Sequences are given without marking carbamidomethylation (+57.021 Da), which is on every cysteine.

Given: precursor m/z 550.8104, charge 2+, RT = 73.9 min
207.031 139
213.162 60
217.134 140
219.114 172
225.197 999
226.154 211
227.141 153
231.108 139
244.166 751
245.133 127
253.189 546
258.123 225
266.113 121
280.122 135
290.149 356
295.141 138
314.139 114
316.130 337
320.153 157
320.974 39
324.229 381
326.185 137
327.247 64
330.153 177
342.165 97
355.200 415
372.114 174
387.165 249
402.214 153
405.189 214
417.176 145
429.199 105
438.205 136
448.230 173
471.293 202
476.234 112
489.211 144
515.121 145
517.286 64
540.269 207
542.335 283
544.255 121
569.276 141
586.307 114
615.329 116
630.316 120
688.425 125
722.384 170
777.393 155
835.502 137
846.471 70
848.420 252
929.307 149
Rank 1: [+26.0157]-IIAFAWEPK
How sure: probable, 90%
Calculated mass: 1099.6066 Da
Mass error: -0.3 ppm
Intensity explained: 57%
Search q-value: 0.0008
Neutral mass: 1099.606 Da
Residues the ladder does not order: I1-I2, W6-E7, P8-K9
Peak labels: 219.114 = int(AF) | 225.197 = a2 | 226.154 = y2-H2O | 227.141 = y2-NH3 | 244.166 = y2 | 253.189 = b2 | 258.123 = int(AW) | 290.149 = int(AFA) | 316.130 = int(WE) | 324.229 = b3 | 355.200 = y3-H2O | 387.165 = int(AWE) | 405.189 = int(FAW) | 471.293 = b4 | 542.335 = b5 | 630.316 = y5 | 777.393 = y6 | 848.420 = y7

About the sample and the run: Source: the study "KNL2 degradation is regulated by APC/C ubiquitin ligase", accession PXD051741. Species: Arabidopsis thaliana. Sample details: extract: IgG bead affinity purification, in-gel tryptic digest. Enzyme used for proteolysis: trypsin. The mass spectrometer was maXis.